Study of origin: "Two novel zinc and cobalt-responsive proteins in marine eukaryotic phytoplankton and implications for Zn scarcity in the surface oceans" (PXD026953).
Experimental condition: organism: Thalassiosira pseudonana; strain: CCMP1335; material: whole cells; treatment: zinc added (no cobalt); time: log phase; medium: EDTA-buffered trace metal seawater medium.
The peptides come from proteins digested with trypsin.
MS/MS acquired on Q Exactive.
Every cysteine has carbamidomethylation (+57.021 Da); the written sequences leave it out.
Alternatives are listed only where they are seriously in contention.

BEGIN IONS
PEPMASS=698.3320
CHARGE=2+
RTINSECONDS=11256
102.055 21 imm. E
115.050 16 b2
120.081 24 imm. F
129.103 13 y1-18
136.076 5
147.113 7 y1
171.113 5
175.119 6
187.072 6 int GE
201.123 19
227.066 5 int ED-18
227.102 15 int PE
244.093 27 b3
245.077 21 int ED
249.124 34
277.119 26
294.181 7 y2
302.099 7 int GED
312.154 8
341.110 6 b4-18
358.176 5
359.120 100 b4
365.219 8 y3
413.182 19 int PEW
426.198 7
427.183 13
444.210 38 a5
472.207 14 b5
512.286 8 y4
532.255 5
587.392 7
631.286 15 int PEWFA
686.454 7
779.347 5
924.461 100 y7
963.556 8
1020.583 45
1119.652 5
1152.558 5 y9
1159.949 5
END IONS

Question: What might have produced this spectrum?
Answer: GGEDIPEWFAFK (0.99)

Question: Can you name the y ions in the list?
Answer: y1, y2, y3, y4, y7 and y9.

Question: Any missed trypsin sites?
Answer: No missed cleavages.

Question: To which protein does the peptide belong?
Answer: sulfate adenylyltransferase (THAPSDRAFT_1326, B8BQL7, Thalassiosira pseudonana), residues 388 to 399; it is shared, with other genes numbering 1.

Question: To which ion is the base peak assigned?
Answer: The peak at m/z 924.461 is the ion y7, which here means the last 7 residues (PEWFAFK), charge 1+.